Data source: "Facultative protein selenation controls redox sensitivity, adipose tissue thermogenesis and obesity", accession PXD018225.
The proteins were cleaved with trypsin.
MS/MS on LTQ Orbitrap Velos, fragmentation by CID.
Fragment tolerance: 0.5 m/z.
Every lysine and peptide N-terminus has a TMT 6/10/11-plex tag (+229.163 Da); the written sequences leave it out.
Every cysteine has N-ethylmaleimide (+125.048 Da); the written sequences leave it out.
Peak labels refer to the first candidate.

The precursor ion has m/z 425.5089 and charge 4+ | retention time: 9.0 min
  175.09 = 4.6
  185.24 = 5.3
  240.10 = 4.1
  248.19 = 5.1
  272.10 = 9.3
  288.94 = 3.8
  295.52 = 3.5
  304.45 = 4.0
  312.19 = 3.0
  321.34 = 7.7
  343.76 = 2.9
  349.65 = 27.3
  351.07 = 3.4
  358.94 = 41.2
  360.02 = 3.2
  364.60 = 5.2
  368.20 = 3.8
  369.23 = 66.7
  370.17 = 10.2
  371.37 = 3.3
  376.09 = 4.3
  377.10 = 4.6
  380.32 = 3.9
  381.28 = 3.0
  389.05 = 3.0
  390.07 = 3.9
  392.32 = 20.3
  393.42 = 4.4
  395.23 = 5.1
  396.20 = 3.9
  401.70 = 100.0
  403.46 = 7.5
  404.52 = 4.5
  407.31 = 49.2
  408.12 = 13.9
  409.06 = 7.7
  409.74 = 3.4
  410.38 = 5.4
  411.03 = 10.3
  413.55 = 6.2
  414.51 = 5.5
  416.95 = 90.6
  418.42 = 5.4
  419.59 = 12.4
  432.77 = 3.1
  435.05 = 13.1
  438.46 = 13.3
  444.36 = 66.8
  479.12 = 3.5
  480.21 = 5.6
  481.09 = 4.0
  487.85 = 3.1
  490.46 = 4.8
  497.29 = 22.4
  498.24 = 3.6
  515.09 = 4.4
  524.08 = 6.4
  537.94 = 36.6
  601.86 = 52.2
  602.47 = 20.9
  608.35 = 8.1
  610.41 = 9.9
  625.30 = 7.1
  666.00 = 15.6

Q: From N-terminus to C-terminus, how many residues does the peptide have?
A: 12 residues.

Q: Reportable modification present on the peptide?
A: None.

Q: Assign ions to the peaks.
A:
mz,ion
175.09,y1
272.10,y2
358.94,b7 3+
369.23,y3
370.17,y3 iso1
401.70,b8 3+
444.36,b9 3+
497.29,y4
498.24,y4 iso1
537.94,b7 2+
601.86,b8 2+
608.35,y5-NH3
625.30,y5
666.00,b9 2+

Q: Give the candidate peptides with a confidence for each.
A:
* RRPPQPIQQPPR (99%)

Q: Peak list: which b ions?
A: b7, b8 and b9.